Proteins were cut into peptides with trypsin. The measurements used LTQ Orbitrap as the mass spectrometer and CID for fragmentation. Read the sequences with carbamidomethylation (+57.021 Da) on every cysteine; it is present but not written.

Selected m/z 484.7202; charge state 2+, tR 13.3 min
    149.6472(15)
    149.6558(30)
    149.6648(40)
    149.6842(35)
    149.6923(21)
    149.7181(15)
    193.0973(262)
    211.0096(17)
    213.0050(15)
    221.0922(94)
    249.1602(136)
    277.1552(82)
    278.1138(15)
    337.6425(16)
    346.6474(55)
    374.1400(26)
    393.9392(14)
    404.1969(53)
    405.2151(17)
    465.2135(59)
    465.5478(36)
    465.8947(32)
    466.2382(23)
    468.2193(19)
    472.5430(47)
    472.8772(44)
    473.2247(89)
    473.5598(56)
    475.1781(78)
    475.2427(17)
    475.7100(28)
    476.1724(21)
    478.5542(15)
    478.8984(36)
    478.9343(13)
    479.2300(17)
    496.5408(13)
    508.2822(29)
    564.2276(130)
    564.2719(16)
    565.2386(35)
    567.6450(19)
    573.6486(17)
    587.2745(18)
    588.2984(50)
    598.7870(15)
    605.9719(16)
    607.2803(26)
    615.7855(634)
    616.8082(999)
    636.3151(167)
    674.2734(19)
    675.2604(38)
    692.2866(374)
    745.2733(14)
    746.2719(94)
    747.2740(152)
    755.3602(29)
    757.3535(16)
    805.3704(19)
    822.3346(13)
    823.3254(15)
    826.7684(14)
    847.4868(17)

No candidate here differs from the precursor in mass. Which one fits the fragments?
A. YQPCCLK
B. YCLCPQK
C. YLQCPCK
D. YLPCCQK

Option: C; peptide: YLQCPCK.

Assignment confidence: 0.99
Identified fragments:
a2 249.1602
b2 277.1552
y5^2 346.6474
y3 404.1969
b3 405.2151
y4 564.2276
y5-NH3 675.2604
y5 692.2866
y6 805.3704
b6 822.3346